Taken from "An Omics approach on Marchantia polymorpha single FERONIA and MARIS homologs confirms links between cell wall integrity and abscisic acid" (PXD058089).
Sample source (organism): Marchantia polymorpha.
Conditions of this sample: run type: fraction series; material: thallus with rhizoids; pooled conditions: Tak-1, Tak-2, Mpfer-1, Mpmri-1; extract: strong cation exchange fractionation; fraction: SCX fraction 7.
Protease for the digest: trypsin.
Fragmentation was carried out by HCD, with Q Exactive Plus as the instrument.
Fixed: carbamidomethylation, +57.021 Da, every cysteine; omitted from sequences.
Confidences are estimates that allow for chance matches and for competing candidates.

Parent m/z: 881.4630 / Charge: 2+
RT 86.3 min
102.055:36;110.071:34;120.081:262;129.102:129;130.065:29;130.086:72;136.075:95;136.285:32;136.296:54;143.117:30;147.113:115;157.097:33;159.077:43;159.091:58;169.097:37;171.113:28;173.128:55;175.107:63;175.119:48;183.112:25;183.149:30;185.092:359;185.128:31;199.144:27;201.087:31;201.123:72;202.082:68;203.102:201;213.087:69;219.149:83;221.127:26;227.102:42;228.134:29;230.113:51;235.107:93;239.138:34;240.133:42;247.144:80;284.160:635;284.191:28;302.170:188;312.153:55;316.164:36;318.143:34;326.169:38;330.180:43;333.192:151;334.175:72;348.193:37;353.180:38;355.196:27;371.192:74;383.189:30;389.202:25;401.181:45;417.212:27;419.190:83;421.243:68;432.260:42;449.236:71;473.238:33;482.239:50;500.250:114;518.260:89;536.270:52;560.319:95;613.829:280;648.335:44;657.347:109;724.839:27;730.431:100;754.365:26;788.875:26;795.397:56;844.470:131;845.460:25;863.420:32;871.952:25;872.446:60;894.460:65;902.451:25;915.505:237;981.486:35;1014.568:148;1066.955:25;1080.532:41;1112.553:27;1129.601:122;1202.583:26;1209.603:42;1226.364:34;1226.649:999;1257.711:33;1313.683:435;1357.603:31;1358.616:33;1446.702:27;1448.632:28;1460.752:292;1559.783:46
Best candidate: TTVFSPDVANGLQVWK (confidence 99%)
Molecular formula: C81H124N20O24; Calculated mass: 1760.9097 Da; Precursor error: +1.0 ppm; Matched intensity: 75%; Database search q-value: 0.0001; Protein: MLO-like protein (MLO, A0A176VQU9); Residues whose order the peaks leave open: G11-L12
Assigned peaks: {"147.113": "y1 +K", "333.192": "y2 +W", "432.260": "y3 +V", "560.319": "y4 +Q", "730.431": "y6 +GL", "844.470": "y7 +N", "915.505": "y8 +A", "1014.568": "y9 +V", "1129.601": "y10 +D", "1226.649": "y11 +P", "613.829": "y11^2", "1313.683": "y12 +S", "657.347": "y12^2", "1460.752": "y13 +F", "203.102": "b2 +TT", "302.170": "b3 +V", "449.236": "b4 +F", "536.270": "b5 +S", "129.102": "y1-H2O", "130.086": "y1-NH3", "316.164": "y2-NH3", "648.335": "y12-H2O^2", "185.092": "b2-H2O", "284.160": "b3-H2O", "518.260": "b5-H2O", "175.107": "a2", "421.243": "a4", "872.446": "p-H2O^2", "143.117": "internal VA-CO", "171.113": "internal VA", "173.128": "internal TV-CO", "183.112": "internal TV-H2O", "201.123": "internal TV", "213.087": "internal PD", "219.149": "internal VF-CO", "228.134": "internal QV", "235.107": "internal FS", "247.144": "internal VF", "312.153": "internal PDV", "330.180": "internal TVF-H2O", "334.175": "internal VFS", "348.193": "internal TVF", "383.189": "internal PDVA", "120.081": "imm(F)", "159.091": "imm(W)"}